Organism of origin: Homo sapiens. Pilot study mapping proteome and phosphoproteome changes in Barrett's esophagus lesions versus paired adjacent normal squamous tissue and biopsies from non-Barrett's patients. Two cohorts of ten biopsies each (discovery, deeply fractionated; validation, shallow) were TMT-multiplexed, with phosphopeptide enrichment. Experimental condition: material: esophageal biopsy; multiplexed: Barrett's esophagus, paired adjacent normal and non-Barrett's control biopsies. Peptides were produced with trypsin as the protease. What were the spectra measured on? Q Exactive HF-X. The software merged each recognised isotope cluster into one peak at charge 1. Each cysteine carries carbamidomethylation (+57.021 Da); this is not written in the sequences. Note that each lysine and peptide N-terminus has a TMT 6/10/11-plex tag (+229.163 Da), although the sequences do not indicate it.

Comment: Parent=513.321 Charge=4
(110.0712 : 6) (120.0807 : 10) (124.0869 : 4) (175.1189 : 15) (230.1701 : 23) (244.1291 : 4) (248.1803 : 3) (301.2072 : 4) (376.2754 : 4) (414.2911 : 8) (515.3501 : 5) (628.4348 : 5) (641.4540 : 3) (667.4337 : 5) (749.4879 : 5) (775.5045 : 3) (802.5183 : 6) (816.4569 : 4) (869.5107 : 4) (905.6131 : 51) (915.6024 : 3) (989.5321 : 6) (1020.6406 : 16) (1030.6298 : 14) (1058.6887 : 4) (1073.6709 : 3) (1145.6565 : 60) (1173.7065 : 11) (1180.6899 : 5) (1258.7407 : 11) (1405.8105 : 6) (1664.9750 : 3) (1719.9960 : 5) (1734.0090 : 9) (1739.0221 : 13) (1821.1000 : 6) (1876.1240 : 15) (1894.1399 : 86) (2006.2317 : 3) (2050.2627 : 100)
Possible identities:
* NTKLDDLFLKR | 0.99
Modifications: only the fixed ones
Formula: C85[13C]12H163N20[15N]3O24
Calculated monoisotopic mass: 2049.2555 Da
Intensity explained: 60%
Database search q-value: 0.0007
Protein's organism: Homo sapiens
Precursor neutral mass: 2049.255 Da
Fragment annotation: 2050.2627 is precursor | 1145.6565 is b(6) | 905.6131 is y(5) | 230.1701 is cleaved tag | 1020.6406 is y(6) | 175.1189 is y(1) | 1030.6298 is b(5) | 1258.7407 is b(7) | 120.0807 is F immonium | 802.5183 is b(3) | 1405.8105 is b(8) | 628.4348 is y(3)-NH3 | 515.3501 is y(2)-NH3 | 915.6024 is b(4) | 775.5045 is y(4)-NH3